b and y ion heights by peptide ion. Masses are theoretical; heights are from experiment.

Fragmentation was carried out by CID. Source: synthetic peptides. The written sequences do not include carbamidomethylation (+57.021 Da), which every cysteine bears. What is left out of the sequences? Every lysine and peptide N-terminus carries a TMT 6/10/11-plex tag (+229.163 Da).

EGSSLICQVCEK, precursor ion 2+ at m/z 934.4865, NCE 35
[359.213, 160] <b1>
[376.276, 330] <y1>
[416.234, 60] <b2>
[503.266, 150] <b3>
[505.318, 160] <y2>
[526.757, 20] <y6^2>
[590.298, 290] <b4>
[665.349, 610] <y3>
[703.382, 570] <b5>
[726.873, 10] <y10^2>
[764.417, 310] <y4>
[816.466, 610] <b6>
[892.476, 280] <y5>
[976.497, 190] <b7>
[1052.507, 1000] <y6>
[1104.556, 380] <b8>
[1165.591, 530] <y7>
[1203.624, 420] <b9>
[1278.675, 190] <y8>
[1363.655, 120] <b10>
[1365.707, 200] <y9>
[1452.739, 70] <y10>
[1492.697, 310] <b11>
[1509.760, 370] <y11>

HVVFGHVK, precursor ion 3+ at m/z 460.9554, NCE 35
[233.652, 20] <b2^2>
[283.187, 30] <b3^2>
[306.705, 440] <y3^2>
[335.216, 210] <y4^2>
[356.721, 30] <b4^2>
[367.229, 110] <b1>
[376.276, 1000] <y1>
[385.232, 60] <b5^2>
[408.750, 260] <y5^2>
[453.761, 590] <b6^2>
[466.298, 110] <b2>
[475.344, 860] <y2>
[503.295, 220] <b7^2>
[507.819, 90] <y7^2>
[565.366, 390] <b3>
[612.403, 200] <y3>
[669.424, 110] <y4>
[712.434, 200] <b4>
[769.456, 390] <b5>
[816.493, 40] <y5>
[906.515, 10] <b6>

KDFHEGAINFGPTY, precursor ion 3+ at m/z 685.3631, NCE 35
[283.129, 10] <y2>
[351.731, 30] <b2^2>
[380.182, 90] <y3>
[437.203, 40] <y4>
[493.795, 20] <b4^2>
[558.316, 130] <b5^2>
[584.271, 40] <y5>
[586.827, 10] <b6^2>
[587.428, 10] <b1>
[622.345, 110] <b7^2>
[698.314, 20] <y6>
[702.455, 20] <b2>
[735.909, 380] <b9^2>
[809.443, 520] <b10^2>
[837.954, 1000] <b11^2>
[937.004, 30] <b13^2>

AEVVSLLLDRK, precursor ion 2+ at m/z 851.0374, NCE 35
[301.207, 100] <b1>
[376.276, 260] <y1>
[430.250, 360] <b2>
[437.290, 10] <y5^2>
[493.832, 10] <y6^2>
[529.318, 330] <b3>
[532.377, 1000] <y2>
[537.348, 20] <y7^2>
[586.882, 10] <y8^2>
[628.387, 300] <b4>
[636.416, 140] <y9^2>
[647.404, 80] <y3>
[663.403, 120] <b10^2>
[700.937, 50] <y10^2>
[715.419, 190] <b5>
[760.488, 140] <y4>
[828.503, 220] <b6>
[873.572, 150] <y5>
[941.587, 280] <b7>
[986.656, 100] <y6>
[1054.671, 120] <b8>
[1073.688, 320] <y7>
[1169.698, 810] <b9>
[1172.756, 280] <y8>
[1271.825, 180] <y9>
[1325.799, 100] <b10>
[1400.867, 110] <y10>

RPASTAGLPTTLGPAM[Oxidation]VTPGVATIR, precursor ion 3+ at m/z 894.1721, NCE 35
[357.219, 15] <y7^2>
[386.271, 45] <b1>
[389.251, 30] <y3>
[407.743, 75] <y8^2>
[435.753, 45] <b7^2>
[460.288, 119] <y4>
[492.295, 209] <b8^2>
[540.822, 45] <b9^2>
[559.356, 30] <y5>
[591.346, 134] <b10^2>
[614.840, 134] <y12^2>
[616.378, 60] <y6>
[641.869, 433] <b11^2>
[643.350, 254] <y13^2>
[698.411, 552] <b12^2>
[699.892, 134] <y14^2>
[713.430, 925] <y7>
[726.922, 1000] <b13^2>
[742.441, 15] <b5>
[750.416, 45] <y15^2>
[775.449, 45] <b14^2>
[810.967, 418] <b15^2>
[813.478, 45] <b6>
[814.478, 657] <y8>
[849.466, 254] <y17^2>
[870.500, 90] <b7>
[884.485, 134] <b16^2>
[913.547, 358] <y9>
[934.519, 328] <y19^2>
[983.584, 582] <b8>
[984.543, 716] <b18^2>
[1060.582, 164] <y10>
[1061.580, 104] <b20^2>
[1111.114, 45] <b21^2>
[1131.619, 60] <y11>
[1146.633, 45] <b22^2>
[1148.122, 30] <y24^2>
[1181.684, 75] <b10>
[1197.157, 30] <b23^2>
[1228.672, 373] <y12>
[1253.699, 30] <b24^2>
[1282.732, 75] <b11>
[1285.693, 418] <y13>
[1395.816, 269] <b12>
[1398.777, 60] <y14>
[1452.837, 284] <b13>
[1697.925, 30] <y17>

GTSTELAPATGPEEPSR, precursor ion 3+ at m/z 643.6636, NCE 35
[287.192, 10] <b1>
[309.148, 30] <y5^2>
[357.674, 80] <y6^2>
[359.204, 130] <y3>
[386.185, 30] <y7^2>
[388.239, 20] <b2>
[436.709, 90] <y8^2>
[472.228, 20] <y9^2>
[475.271, 30] <b3>
[488.246, 50] <y4>
[520.754, 980] <y10^2>
[556.273, 150] <y11^2>
[576.319, 60] <b4>
[612.815, 110] <y12^2>
[617.289, 50] <y5>
[677.336, 90] <y13^2>
[705.362, 310] <b5>
[714.342, 430] <y6>
[771.363, 480] <y7>
[818.446, 170] <b6>
[821.900, 30] <y16^2>
[872.411, 130] <y8>
[889.483, 1000] <b7>
[943.448, 30] <y9>
[1040.501, 480] <y10>
[1057.573, 40] <b9>
[1111.538, 10] <y11>
[1158.620, 20] <b10>
[1215.642, 20] <b11>

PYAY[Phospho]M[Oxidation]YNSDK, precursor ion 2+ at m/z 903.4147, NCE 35
[376.276, 900] <y1>
[490.286, 220] <b2>
[491.303, 70] <y2>
[561.323, 130] <b3>
[578.335, 130] <y3>
[658.775, 20] <y8^2>
[692.378, 100] <y4>
[804.353, 120] <b4>
[855.441, 1000] <y5>
[951.388, 40] <b5>
[1002.476, 60] <y6>
[1114.452, 30] <b6>
[1228.495, 80] <b7>
[1245.506, 90] <y7>
[1315.527, 30] <b8>
[1316.543, 180] <y8>
[1430.554, 470] <b9>
[1479.606, 30] <y9>

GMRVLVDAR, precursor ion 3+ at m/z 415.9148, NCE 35
[175.119, 20] <y1>
[230.629, 10] <y4^2>
[246.156, 420] <y2>
[287.192, 20] <b1>
[393.747, 10] <b5^2>
[443.281, 10] <b6^2>
[500.794, 1000] <b7^2>
[536.313, 10] <b8^2>